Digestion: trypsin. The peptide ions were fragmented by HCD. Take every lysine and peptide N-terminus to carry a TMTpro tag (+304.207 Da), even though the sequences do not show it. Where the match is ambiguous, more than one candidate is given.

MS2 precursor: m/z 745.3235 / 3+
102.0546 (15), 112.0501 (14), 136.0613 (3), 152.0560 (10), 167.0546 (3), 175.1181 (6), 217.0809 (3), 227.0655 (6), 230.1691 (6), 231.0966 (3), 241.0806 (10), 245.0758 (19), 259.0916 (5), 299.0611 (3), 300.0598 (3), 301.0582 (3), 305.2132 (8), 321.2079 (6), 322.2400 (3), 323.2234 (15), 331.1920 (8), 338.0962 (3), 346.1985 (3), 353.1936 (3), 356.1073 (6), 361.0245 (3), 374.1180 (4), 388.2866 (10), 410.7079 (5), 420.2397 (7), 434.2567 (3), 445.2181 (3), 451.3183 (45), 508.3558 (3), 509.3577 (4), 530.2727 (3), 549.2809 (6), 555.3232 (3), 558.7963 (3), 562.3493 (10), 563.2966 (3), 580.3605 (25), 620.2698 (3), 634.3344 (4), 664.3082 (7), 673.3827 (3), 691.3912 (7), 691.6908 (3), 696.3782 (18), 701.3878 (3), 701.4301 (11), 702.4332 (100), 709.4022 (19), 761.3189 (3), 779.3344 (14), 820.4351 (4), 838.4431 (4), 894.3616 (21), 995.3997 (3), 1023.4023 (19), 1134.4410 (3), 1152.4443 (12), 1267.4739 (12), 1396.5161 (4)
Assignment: DEDDDEEDEEEEK
Probability: 99%
PTMs: only the fixed ones
Elemental formula: C77[13C]14H138N16[15N]4O44
Error: -1.8 ppm
Explained intensity: 44%
Measured neutral mass: 2232.949 Da
Specificity: one end was not made by the enzyme
Annotated peaks: {"immonium E": 102.05, "tag ion": 305.21, "y3-H2O++": 346.20, "internal-DEE-H2O": 356.11, "internal-DEE": 374.12, "b1": 420.24, "y1": 451.32, "b2": 549.28, "y2-H2O": 562.35, "y2": 580.36, "b3": 664.31, "y3-H2O": 691.39, "y3": 709.40, "b4-H2O": 761.32, "b4": 779.33, "y4-H2O": 820.44, "y4": 838.44, "b5": 894.36, "b6": 1023.40, "b7-H2O": 1134.44, "b7": 1152.44, "b8": 1267.47, "b9": 1396.52}